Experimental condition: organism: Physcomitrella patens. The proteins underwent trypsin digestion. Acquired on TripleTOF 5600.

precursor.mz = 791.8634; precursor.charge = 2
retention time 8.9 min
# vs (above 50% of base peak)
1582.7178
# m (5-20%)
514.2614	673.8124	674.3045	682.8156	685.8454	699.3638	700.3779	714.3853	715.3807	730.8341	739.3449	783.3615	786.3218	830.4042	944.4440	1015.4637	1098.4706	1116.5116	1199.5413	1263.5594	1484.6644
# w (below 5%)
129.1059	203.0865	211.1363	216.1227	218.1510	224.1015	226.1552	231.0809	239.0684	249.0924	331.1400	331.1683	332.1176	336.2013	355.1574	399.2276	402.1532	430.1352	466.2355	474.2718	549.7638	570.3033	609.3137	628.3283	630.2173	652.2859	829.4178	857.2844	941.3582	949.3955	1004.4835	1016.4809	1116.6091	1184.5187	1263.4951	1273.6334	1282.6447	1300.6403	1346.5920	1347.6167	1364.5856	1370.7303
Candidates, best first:
1) ERLDTVDDATM[Oxidation]TLS: 0.99
Molecular formula: C63H107N17O28S; Calculated mass: 1581.7192 Da; Precursor error: -4.4 ppm; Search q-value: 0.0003; Observed mass: 1581.712 Da; Termini: one end was not made by the enzyme
Fragment assignments: 944.4440 [b(8)] | 1015.4637 [b(9)] | 739.3449 [b(13)²⁺] | 1116.5116 [b(10)] | 783.3615 [precursor-NH3²⁺] | 730.8341 [b(13)-NH3²⁺] | 1263.5594 [b(11)] | 514.2614 [b(4)] | 682.8156 [b(12)²⁺] | 714.3853 [b(6)] | 399.2276 [b(3)] | 549.7638 [b(10)-H2O²⁺] | 829.4178 [b(7)] | 1346.5920 [b(12)-H2O] | 1184.5187 [y(11)] | 1364.5856 [b(12)]